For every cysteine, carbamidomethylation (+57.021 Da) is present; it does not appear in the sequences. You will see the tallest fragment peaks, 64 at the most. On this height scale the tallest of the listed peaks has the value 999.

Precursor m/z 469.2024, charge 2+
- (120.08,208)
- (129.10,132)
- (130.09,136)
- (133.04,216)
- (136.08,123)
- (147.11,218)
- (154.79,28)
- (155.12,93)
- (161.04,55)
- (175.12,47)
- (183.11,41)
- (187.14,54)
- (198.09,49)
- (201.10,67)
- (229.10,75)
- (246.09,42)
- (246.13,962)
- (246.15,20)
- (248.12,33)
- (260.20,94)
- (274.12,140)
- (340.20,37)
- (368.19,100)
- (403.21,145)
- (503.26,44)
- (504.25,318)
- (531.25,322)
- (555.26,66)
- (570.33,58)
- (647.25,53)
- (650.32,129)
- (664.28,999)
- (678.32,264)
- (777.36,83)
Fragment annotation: 664.28 [y6+]; 246.13 [a2+]; 504.25 [y5+]; 133.04 [a1+]; 403.21 [y4+]; 274.12 [b2+]; 777.36 [y7+]; 647.25 [y6-NH3+]; 175.12 [y1+]
Possible peptides:
1) CICTGNGR 0.99
Formula: C34H60N14O13S2
Theoretical neutral mass: 936.3906 Da
Precursor error: -0.3 ppm
Matched intensity: 54%
Bond coverage: 5 of 7
Species: Homo sapiens
Observed mass: 936.390 Da
Peptide ends: one end was not made by the enzyme

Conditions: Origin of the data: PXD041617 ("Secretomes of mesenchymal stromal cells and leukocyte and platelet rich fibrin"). Sample organism: Homo sapiens. Digestion of the proteins employed trypsin. The instrument in this experiment was LTQ Orbitrap Elite; ions were fragmented by HCD.